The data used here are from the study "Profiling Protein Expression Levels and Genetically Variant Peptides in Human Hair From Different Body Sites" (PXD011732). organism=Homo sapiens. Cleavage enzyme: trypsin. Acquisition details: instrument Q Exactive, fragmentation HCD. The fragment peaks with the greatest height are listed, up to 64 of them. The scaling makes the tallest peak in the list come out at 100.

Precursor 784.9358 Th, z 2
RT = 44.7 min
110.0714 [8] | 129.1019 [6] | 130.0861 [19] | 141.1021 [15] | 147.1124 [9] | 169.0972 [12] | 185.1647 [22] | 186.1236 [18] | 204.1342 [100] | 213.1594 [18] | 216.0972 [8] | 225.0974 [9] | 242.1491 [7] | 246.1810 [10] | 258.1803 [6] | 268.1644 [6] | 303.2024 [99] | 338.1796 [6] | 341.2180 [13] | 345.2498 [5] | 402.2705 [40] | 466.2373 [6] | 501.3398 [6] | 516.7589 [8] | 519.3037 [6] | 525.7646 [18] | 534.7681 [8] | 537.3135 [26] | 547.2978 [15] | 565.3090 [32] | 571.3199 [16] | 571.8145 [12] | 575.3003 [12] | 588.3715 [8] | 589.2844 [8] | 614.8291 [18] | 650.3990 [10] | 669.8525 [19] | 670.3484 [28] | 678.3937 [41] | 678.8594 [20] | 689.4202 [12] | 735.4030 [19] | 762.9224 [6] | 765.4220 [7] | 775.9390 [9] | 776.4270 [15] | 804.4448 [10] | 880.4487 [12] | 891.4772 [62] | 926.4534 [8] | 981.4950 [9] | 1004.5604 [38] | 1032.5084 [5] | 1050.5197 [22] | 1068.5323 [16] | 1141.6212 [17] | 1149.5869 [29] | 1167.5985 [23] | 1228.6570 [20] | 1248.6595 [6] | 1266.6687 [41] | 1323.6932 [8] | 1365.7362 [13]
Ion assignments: no assignments
Top candidate: not identified